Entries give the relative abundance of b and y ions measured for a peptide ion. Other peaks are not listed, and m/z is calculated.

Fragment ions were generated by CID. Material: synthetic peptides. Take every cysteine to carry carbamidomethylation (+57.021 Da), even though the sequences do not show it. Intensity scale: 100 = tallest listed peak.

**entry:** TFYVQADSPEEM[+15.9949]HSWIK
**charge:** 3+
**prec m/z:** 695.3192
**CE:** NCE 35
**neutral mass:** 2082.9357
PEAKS
(249.12 5) [b2]
(412.19 6) [b3]
(511.26 3) [b4]
(586.77 1) [y9^2+]
(630.29 7) [y10^2+]
(639.31 2) [b5]
(687.80 2) [y11^2+]
(723.32 8) [y12^2+]
(787.35 28) [y13^2+]
(836.89 29) [y14^2+]
(918.42 100) [y15^2+]
(991.95 1) [y16^2+]
//

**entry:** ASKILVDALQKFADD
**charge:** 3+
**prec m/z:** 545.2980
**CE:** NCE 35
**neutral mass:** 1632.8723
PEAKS
(200.63 1) [b4^2+]
(249.07 15) [y2]
(287.17 2) [b3]
(306.71 1) [b6^2+]
(320.11 4) [y3]
(362.17 12) [y6^2+]
(364.22 1) [b7^2+]
(400.26 12) [b4]
(418.71 13) [y7^2+]
(454.23 6) [y8^2+]
(456.28 30) [b9^2+]
(467.18 20) [y4]
(511.74 12) [y9^2+]
(513.34 14) [b5]
(520.31 43) [b10^2+]
(561.28 2) [y10^2+]
(584.36 20) [b11^2+]
(595.27 28) [y5]
(612.41 9) [b6]
(617.82 2) [y11^2+]
(657.89 23) [b12^2+]
(674.36 3) [y12^2+]
(693.41 78) [b13^2+]
(723.33 54) [y6]
(727.43 6) [b7]
(750.92 100) [b14^2+]
(781.92 2) [y14^2+]
(798.47 24) [b8]
(836.41 5) [y7]
(911.56 7) [b9]
(1022.48 1) [y9]
(1039.61 1) [b10]
//

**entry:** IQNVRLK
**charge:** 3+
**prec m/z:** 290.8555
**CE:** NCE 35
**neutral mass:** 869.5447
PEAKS
(130.60 2) [y2^2+]
(147.11 1) [y1]
(242.15 10) [b2]
(258.19 1) [y4^2+]
(306.18 5) [b5^2+]
(315.21 43) [y5^2+]
(362.73 2) [b6^2+]
(379.24 100) [y6^2+]
(416.30 2) [y3]
//

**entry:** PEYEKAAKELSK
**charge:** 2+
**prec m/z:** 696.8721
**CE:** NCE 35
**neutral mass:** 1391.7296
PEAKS
(227.10 16) [b2]
(234.14 10) [y2]
(347.23 14) [y3]
(390.17 20) [b3]
(437.77 8) [y8^2+]
(459.24 8) [b8^2+]
(476.27 18) [y4]
(502.29 6) [y9^2+]
(519.21 28) [b4]
(580.30 22) [b10^2+]
(583.82 100) [y10^2+]
(604.37 20) [y5]
(623.82 28) [b11^2+]
(647.30 28) [b5]
(648.35 34) [y11^2+]
(675.40 44) [y6]
(718.34 14) [b6]
(746.44 66) [y7]
(789.38 22) [b7]
(874.54 54) [y8]
(917.47 16) [b8]
(1003.58 22) [y9]
(1046.52 14) [b9]
(1159.60 28) [b10]
(1166.64 32) [y10]
(1246.63 16) [b11]
(1295.68 2) [y11]
//

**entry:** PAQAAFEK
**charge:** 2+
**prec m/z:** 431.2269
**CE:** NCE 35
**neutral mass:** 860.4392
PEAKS
(147.11 9) [y1]
(169.10 36) [b2]
(276.16 5) [y2]
(297.16 35) [b3]
(347.18 2) [y6^2+]
(368.19 11) [b4]
(382.70 3) [y7^2+]
(423.22 46) [y3]
(439.23 5) [b5]
(494.26 23) [y4]
(565.30 64) [y5]
(586.30 6) [b6]
(693.36 100) [y6]
(715.34 11) [b7]
(764.39 49) [y7]
//